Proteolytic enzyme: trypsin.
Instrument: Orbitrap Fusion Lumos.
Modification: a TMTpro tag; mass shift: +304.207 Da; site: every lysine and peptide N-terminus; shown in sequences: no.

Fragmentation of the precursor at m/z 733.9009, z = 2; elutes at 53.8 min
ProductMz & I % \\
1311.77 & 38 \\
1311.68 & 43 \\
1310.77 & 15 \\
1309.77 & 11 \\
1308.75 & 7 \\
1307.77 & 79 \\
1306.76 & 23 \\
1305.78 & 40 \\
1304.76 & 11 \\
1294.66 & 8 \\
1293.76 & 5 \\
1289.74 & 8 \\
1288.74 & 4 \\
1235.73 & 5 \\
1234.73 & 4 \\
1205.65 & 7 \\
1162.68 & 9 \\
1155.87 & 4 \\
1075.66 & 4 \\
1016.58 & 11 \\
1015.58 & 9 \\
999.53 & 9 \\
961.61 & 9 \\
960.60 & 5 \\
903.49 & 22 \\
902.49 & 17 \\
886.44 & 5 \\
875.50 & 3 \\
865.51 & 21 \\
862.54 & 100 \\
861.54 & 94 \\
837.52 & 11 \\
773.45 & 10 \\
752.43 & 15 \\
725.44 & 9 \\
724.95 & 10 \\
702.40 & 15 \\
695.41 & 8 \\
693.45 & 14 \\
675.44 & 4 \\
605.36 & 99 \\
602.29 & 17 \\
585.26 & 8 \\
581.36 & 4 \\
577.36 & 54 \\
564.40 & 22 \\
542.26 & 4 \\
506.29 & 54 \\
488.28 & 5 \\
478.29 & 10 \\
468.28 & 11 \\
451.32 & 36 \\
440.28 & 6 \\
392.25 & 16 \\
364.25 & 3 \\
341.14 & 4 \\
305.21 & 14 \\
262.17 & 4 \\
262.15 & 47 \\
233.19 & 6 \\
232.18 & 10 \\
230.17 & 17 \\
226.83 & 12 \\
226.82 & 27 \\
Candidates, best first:
* YLNGIPQDSR, fairly confident
Calculated monoisotopic mass: 1465.7850 Da | Explained intensity: 15% | Bond coverage: 6 of 9 | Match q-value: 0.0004
Annotated peaks: 262.15 [y2], 865.51 [b5], 602.29 [y5], 752.43 [b4], 305.21 [intact tag], 837.52 [a5], 468.28 [b1], 999.53 [y9], 585.26 [y5-17], 695.41 [b3], 1205.65 [b8], 440.28 [a1], 886.44 [y8], 581.36 [b2]
Another precursor seems to contribute: SNVPAELK, 2+, precursor 733.45. Ions: 451.32 [y1], 506.29 [b2], 564.40 [y2], 605.36 [b3], 693.45 [y3], 773.45 [b5], 861.54 [y5], 902.49 [b6], 960.60 [y6], 1015.58 [b7]